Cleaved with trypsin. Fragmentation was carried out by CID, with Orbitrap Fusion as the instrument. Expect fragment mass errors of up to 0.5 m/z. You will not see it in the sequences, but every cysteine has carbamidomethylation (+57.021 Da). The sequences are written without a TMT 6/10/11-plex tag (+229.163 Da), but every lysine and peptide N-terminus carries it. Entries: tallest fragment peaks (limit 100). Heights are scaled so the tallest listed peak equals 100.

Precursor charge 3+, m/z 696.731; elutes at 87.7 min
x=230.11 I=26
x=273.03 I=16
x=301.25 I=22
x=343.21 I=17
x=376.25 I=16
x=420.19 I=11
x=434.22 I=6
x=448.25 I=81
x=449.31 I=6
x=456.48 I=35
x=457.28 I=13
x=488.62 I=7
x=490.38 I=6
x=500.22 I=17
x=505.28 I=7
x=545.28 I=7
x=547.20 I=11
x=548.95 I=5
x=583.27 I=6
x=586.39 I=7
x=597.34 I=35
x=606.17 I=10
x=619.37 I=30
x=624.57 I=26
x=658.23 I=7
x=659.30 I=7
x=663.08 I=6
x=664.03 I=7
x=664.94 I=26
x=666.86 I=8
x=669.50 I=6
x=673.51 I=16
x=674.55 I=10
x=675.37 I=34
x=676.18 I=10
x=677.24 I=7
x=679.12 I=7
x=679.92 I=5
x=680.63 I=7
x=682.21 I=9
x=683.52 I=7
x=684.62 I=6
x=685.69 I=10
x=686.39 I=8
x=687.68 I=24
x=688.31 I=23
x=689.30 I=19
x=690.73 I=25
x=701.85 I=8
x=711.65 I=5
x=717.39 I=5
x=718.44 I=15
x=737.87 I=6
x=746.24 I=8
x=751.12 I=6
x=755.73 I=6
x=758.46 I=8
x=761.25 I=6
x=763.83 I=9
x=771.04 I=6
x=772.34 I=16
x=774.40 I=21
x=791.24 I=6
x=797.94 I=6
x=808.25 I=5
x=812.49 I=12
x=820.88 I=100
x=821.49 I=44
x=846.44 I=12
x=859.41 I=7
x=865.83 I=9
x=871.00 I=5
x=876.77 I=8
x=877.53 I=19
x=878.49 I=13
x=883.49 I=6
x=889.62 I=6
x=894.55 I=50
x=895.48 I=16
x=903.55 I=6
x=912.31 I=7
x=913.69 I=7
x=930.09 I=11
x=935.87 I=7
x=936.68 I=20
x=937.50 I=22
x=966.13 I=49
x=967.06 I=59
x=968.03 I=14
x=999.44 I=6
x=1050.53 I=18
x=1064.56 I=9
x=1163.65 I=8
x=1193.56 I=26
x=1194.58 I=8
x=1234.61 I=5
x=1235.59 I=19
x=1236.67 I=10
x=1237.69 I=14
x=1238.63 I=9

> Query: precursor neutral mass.
The neutral mass is 2087.171 Da, from (m/z − 1.00728) × 3.

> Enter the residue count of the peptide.
It contains 14 residues.

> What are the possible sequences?
1) AFPPPRPPPPNWEK, 99%

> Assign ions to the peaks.
m/z 820.88: y12^2
m/z 448.25: b2
m/z 894.55: y13^2
m/z 597.34: y8^2
m/z 675.37: y9^2
m/z 1193.56: y8
m/z 301.25: b1
m/z 877.53: b6-H2O
m/z 500.22: y6^2
m/z 772.34: y11^2
m/z 376.25: y1
m/z 878.49: b6-H2O M+1
m/z 420.19: a2
m/z 1194.58: y8 M+1
m/z 505.28: y2
m/z 449.31: b2 M+1
m/z 999.44: y6
m/z 548.95: y7^2

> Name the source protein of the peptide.
Protein Shroom4 (SHROOM4, Q9ULL8), residues 1098 to 1111.